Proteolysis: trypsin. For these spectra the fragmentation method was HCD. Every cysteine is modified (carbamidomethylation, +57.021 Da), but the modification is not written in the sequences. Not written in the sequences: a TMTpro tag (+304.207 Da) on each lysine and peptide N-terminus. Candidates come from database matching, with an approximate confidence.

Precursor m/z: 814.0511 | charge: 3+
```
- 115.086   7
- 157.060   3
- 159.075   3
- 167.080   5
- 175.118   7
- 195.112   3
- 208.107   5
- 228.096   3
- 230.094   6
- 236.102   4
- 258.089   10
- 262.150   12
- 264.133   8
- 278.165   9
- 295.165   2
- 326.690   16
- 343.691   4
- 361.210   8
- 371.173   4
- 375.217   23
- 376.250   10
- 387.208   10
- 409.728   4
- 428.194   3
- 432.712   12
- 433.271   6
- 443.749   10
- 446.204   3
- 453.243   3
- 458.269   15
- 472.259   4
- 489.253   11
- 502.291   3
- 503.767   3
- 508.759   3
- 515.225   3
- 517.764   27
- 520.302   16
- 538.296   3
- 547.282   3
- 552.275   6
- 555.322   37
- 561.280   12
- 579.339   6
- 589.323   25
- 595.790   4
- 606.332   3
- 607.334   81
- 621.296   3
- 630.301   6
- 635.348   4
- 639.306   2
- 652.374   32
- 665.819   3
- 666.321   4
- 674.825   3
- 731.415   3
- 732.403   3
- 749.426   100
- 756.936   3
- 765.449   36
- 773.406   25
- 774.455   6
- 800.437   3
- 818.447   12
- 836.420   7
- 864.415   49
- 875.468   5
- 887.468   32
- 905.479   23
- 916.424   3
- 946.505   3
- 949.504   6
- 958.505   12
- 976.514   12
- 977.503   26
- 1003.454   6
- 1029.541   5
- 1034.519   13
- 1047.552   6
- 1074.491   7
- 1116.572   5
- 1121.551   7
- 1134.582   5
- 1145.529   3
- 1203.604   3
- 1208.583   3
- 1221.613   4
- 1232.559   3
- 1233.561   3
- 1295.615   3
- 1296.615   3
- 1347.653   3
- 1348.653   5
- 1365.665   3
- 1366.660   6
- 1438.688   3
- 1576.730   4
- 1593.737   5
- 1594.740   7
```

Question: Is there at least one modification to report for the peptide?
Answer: Affirmative: phosphorylation on S15.

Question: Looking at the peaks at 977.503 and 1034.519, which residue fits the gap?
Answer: It works out to 57.016, which fits glycine (G) (residue mass 57.021).

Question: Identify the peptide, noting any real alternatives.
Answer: AGSSPCLGSSSAASS(ph)PPPPVSR (prob. 0.99)

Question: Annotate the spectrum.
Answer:
159.075	SA internal
175.118	y1
195.112	PP internal
230.094	PC-CO internal
258.089	PC internal
262.150	y2
278.165	y5(2+)
326.690	y6(2+)
371.173	PCL internal
375.217	y7(2+)
376.250	b1
409.728	y8-H3PO4(2+)
428.194	PCLG internal
433.271	b2
453.243	y9-H3PO4(2+)
458.269	y4
502.291	b3-H2O
515.225	PCLGS internal
520.302	b3
538.296	y5-NH3
555.322	y5
579.339	a4
589.323	b4-H2O
607.334	b4
635.348	y6-NH3
652.374	y6
731.415	y7-H2O
732.403	y7-NH3
749.426	y7
818.447	y8-H3PO4
836.420	a6
864.415	b6
905.479	y9-H3PO4
916.424	y8
949.504	a7
976.514	y10-H3PO4
977.503	b7
1003.454	y9
1034.519	b8
1047.552	y11-H3PO4
1074.491	y10
1121.551	b9
1134.582	y12-H3PO4
1145.529	y11
1208.583	b10
1221.613	y13-H3PO4
1232.559	y12
1233.561	y12+i
1295.615	b11
1296.615	b11+i
1365.665	y15-H3PO4
1366.660	b12
1576.730	y16
1593.737	b15-H3PO4
1594.740	b15-H3PO4+i

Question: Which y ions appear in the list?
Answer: y1, y2, y4, y5, y6, y7, y8, y9, y10, y11, y12 and y16.